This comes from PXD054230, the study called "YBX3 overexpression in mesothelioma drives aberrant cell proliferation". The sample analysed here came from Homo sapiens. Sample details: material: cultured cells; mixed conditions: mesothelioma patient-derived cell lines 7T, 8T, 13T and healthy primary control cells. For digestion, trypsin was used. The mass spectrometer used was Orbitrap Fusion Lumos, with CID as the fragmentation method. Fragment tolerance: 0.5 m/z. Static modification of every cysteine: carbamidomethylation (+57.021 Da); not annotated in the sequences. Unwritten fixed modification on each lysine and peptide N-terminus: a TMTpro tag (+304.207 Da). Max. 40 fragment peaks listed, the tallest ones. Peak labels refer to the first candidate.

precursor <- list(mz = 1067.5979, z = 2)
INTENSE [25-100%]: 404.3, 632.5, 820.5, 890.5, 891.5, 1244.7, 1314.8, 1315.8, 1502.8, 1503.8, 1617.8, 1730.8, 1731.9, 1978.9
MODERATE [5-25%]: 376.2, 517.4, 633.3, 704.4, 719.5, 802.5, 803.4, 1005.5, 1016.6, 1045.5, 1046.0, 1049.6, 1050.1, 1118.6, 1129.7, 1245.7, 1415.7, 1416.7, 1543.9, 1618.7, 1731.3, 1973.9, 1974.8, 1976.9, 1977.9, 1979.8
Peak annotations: {"y(6)": 704.4, "y(8) +SV": 890.5, "y(9) +D": 1005.5, "y(10) +L": 1118.6, "y(12) +PV": 1314.8, "y(13) +T": 1415.7, "y(14) +S": 1502.8, "y(15) +D": 1617.8, "y(16) +L": 1730.8, "b(1) +V": 404.3, "b(2) +L": 517.4, "b(3) +D": 632.5, "b(4) +S": 719.5, "b(5) +T": 820.5, "b(7) +PV": 1016.6, "b(8) +L": 1129.7, "b(9) +D": 1244.7, "b(12) +SVL": 1543.9, "b(5)-H2O": 802.5, "a(1)": 376.2, "b(3) iso1": 633.3, "y(8) iso1": 891.5, "b(9) iso1": 1245.7, "y(12) iso1": 1315.8, "y(14) iso1": 1503.8, "y(15) iso1": 1618.7}
Hits:
1) VLDSTPVLDSVLSESLR	almost certain, 99%
Formula: C87[13C]7H161N21[15N]2O32
Theoretical neutral mass: 2133.1854 Da
Error: -1.9 ppm
Bond coverage: 10 of 16
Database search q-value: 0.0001
Source protein: Prostacyclin synthase (PTGIS, Q16647)
Species: Homo sapiens